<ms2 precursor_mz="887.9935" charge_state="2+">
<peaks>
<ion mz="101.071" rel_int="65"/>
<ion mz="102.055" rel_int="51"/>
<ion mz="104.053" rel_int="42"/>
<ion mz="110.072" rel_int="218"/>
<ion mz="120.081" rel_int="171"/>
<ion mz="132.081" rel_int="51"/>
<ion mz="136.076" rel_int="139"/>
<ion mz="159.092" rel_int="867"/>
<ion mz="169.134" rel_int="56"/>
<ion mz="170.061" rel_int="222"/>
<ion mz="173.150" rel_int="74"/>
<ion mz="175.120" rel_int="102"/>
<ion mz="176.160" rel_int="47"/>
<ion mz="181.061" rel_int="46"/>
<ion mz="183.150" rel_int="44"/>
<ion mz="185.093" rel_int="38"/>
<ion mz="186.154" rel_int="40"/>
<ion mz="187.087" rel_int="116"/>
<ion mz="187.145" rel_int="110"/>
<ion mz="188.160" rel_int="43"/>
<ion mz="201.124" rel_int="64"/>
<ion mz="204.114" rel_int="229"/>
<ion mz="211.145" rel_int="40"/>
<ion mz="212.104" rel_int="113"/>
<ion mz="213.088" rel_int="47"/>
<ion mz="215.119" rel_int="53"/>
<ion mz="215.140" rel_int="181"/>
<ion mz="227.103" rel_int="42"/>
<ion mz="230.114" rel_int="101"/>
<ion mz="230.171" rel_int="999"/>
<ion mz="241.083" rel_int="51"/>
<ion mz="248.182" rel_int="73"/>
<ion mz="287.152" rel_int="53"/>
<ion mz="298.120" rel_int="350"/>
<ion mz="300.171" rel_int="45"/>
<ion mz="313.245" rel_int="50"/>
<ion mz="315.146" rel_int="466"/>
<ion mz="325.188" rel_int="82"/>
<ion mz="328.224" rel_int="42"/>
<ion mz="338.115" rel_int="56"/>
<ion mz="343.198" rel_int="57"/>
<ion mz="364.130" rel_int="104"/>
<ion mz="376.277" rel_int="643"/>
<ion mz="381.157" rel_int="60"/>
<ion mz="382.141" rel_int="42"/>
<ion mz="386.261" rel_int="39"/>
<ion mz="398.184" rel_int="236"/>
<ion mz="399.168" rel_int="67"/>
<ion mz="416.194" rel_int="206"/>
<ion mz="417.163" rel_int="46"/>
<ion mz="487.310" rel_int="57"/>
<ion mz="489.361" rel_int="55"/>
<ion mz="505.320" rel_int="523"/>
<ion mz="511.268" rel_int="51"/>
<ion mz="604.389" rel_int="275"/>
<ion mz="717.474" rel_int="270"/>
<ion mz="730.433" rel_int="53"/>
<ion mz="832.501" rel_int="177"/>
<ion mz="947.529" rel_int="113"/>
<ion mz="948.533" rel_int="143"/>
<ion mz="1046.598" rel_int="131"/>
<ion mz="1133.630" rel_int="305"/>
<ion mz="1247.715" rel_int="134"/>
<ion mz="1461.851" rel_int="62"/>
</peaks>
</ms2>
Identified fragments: 101.071 (imm. Q), 102.055 (imm. E), 159.092 (imm. W), 187.145 (int TL-CO), 201.124 (int LS), 212.104 (int QT-H2O), 215.140 (int TL), 230.114 (int QT), 230.171 (whole tag), 287.152 (a(2)), 298.120 (b(2)-NH3), 315.146 (b(2)), 325.188 (int QTL-H2O), 328.224 (int TLL), 343.198 (int QTL), 376.277 (y(1)), 398.184 (b(3)-H2O), 399.168 (b(3)-NH3), 416.194 (b(3)), 417.163 (int SVDD), 487.310 (y(2)-H2O), 505.320 (y(2)), 511.268 (b(4)-H2O), 604.389 (y(3)), 717.474 (y(4)), 832.501 (y(5)), 947.529 (y(6)), 1046.598 (y(7)), 1133.630 (y(8))
Interpretation: WQTLLSVDDLVEK[TMT6plex]
Probability: 0.99
Mods: a TMT 6/10/11-plex tag on K13
Molecular formula: C78[13C]4H132N17[15N]O25
Share of listed intensity explained: 70%
Bond coverage: 10 of 12
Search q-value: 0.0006
Source protein: N-acetylglucosamine-6-sulfatase (GNS, P15586)
Protein's organism: Homo sapiens
Observed mass: 1773.972 Da
Stretches of unproven order: W1-Q2

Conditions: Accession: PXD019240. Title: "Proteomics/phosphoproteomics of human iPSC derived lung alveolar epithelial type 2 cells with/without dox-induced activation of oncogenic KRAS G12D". Taxonomy: Homo sapiens. Sample conditions: strain: iPSC line with NKX2-1 GFP and SFTPC tdTomato reporters; material: iPSC-derived alveolar epithelial type 2 cells; genotype: doxycycline-inducible KRAS G12D in AAVS1; extract: whole proteome; tmt mix: doxycycline vs vehicle. Protease for the digest: trypsin. Note that the instrument was Q Exactive HF-X. Processing: isotope clusters collapsed and converted to charge 1; other peaks left as measured.